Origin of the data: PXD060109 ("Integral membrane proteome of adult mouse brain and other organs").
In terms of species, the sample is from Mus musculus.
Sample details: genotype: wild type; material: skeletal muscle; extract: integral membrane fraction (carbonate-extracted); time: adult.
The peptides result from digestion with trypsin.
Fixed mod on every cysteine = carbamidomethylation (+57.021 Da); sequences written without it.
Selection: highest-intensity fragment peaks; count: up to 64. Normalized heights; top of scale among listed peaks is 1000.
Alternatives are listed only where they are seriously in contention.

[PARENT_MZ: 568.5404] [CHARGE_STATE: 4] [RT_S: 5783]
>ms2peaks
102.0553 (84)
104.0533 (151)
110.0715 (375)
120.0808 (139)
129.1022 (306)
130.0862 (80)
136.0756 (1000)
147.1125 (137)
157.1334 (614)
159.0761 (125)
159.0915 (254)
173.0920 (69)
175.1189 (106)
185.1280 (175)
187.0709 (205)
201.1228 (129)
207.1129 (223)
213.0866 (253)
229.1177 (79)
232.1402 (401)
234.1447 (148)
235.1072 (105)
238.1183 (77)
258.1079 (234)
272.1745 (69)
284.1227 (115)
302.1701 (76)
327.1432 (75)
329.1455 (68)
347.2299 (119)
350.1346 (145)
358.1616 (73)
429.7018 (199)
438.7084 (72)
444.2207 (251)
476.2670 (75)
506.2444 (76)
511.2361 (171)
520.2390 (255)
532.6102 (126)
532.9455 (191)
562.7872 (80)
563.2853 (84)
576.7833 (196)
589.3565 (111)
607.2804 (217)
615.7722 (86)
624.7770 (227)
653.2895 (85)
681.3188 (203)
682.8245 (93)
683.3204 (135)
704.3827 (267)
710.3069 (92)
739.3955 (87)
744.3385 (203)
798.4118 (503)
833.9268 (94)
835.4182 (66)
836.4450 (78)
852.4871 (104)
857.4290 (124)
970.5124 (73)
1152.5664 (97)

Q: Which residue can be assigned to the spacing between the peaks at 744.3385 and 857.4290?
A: The two peaks differ by 113.0905; this matches leucine or isoleucine (L/I), residue mass 113.0841.

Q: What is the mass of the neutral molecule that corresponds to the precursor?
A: Taking the proton mass 1.00728 off the m/z and then multiplying by 4 gives 2270.132 Da.

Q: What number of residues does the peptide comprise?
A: 21 residues.

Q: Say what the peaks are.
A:
| m/z | ion |
|---|---|
| 175.1189 | y_1 |
| 232.1402 | y_2 |
| 444.2207 | y_4 |
| 607.2804 | y_5 |
| 744.3385 | y_6 |
| 857.4290 | y_7 |
| 970.5124 | y_8 |
| 798.4118 | y_14 2+ |
| 532.6102 | y_14 3+ |
| 833.9268 | y_15 2+ |
| 185.1280 | b_2 |
| 157.1334 | a_2 |
| 258.1079 | internal ADA |
| 329.1455 | internal ADAA |
| 350.1346 | internal YAD |
| 110.0715 | imm. H |
| 136.0756 | imm. Y |
| 532.9455 | y_14 3+ M+1 |

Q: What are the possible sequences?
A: ALYADAAPGDKN(+0.98)LLLHYPDGR - 90%